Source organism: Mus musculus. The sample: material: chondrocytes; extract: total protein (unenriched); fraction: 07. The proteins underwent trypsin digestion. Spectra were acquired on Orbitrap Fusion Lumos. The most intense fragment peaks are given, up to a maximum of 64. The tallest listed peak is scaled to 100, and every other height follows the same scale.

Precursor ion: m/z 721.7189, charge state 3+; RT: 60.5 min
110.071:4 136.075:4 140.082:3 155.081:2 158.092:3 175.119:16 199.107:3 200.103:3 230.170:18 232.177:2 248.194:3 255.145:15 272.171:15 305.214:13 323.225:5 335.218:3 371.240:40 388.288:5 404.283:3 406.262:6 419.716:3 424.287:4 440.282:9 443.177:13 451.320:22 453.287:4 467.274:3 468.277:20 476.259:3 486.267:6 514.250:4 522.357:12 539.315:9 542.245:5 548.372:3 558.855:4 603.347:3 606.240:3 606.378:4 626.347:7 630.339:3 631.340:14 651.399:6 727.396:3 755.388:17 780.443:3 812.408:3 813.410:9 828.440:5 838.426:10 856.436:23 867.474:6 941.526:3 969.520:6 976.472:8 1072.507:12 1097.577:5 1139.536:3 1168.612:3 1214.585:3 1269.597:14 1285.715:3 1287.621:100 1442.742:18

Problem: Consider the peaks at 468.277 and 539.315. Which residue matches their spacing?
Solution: Gap 71.038: alanine (A), residue mass 71.037.

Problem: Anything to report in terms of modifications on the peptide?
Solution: Yes: a TMTpro tag on the N-terminus and a TMTpro tag on K14.

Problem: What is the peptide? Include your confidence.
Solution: (+304.21)-YASETLQAQSEEAK(+304.21)
Match probability: 0.99

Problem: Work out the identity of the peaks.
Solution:
- Imm-Y, 136.075
- whole tag, 305.214
- a1+, 440.282
- y1+, 451.320
- b1+, 468.277
- y2+, 522.357
- b2+, 539.315
- b3+, 626.347
- y3+, 651.399
- a4+, 727.396
- b4+, 755.388
- y4+, 780.443
- a5+, 828.440
- b5-H2O+, 838.426
- b5+, 856.436
- y5+, 867.474
- a6+, 941.526
- b6+, 969.520
- b7+, 1097.577
- b8+, 1168.612
Probably mixed in: (+304.21)-YYPTEDVPR (2+), giving y1+ 175.119, y2+ 272.171, y3+ 371.240, y4+ 486.267, b2+ 631.340, y7+ 813.410, y8+ 976.472